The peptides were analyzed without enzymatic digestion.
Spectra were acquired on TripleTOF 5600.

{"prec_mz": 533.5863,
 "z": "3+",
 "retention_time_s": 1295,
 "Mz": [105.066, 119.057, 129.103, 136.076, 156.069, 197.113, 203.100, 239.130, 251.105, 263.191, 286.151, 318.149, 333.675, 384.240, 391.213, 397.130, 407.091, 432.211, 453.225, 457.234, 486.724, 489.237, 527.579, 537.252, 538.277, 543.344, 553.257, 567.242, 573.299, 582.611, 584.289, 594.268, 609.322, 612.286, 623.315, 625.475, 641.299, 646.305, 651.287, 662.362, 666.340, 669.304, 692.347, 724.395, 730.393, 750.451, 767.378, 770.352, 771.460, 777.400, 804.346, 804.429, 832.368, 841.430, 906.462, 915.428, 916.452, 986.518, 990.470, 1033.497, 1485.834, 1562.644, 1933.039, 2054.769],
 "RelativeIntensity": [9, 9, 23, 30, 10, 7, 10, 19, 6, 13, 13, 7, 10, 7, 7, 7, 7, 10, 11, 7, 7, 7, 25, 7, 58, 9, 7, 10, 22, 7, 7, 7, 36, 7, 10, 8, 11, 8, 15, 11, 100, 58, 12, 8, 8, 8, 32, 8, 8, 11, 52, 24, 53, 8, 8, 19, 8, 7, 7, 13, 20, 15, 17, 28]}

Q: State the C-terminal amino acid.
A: Leucine or isoleucine, written L/I.

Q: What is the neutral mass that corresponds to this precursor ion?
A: It is 1597.737 Da, since (m/z − 1.00728) × 3 gives that value.

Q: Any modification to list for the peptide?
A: No, none to report.

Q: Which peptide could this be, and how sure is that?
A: ERYYGYTGAFRCL (99%)

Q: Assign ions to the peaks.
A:
mz,ion
391.213,y3
538.277,y4
609.322,y5
666.340,y6
333.675,y6++
767.378,y7
286.151,b2
612.286,b4
669.304,b5
832.368,b6
594.268,b4-H2O
651.287,b5-H2O
584.289,a4
527.579,parent-H2O+++
136.076,imm Y

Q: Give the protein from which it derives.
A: Lactotransferrin (LTF, P02788), residues 542 to 554; number of other genes with the same peptide: 1.

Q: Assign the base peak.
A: The annotation at m/z 666.340 is y6, which stands for the last 6 residues (GAFRCL), charge 1+.

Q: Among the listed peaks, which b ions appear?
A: b2, b4, b5 and b6.

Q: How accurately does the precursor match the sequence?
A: The calculated m/z is 533.5855, so the error is +1.5 ppm.